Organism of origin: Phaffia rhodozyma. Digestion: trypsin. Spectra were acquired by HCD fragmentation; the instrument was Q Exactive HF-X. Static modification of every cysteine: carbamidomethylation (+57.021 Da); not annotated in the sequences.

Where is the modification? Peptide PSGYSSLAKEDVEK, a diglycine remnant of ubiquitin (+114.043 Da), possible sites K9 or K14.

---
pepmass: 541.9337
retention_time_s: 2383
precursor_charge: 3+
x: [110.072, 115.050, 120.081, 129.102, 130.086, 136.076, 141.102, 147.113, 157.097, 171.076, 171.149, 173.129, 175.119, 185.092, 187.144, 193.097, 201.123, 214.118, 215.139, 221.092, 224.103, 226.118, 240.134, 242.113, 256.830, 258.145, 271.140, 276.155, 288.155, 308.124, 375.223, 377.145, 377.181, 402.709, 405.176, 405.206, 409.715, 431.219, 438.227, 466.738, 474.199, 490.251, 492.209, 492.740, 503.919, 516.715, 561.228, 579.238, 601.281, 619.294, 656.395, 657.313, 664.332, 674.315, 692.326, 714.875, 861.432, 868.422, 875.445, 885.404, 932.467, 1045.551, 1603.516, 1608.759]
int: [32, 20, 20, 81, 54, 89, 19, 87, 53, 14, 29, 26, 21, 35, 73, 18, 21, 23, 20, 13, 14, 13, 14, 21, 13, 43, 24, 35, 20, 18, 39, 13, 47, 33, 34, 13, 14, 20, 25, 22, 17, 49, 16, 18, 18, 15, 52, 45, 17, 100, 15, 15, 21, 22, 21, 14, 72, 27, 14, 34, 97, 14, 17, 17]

Fits K9, not K14: y1 at 147.113, y4 at 490.251 and y5 at 619.294. K9 is the site: PSGYSSLAK[GG]EDVEK.

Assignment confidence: firm, 99%
Matched peaks: 129.102 is y1-18, 130.086 is y1-17, 136.076 is immonium Y, 147.113 is y1, 157.097 is a2, 173.129 is int SL-28, 185.092 is b2, 193.097 is int GY-28, 201.123 is int SL, 214.118 is a3, 221.092 is int GY, 224.103 is b3-18, 242.113 is b3, 258.145 is y2-18, 276.155 is y2, 288.155 is int SSL, 308.124 is int SGY, 375.223 is y3, 377.181 is a4, 405.176 is b4, 431.219 is y6^2, 466.738 is y7^2, 474.199 is b5-18, 490.251 is y4, 492.209 is b5, 561.228 is b6-18, 579.238 is b6, 601.281 is y5-18, 619.294 is y5, 664.332 is a7, 674.315 is b7-18, 692.326 is b7, 861.432 is y6, 932.467 is y7, 1045.551 is y8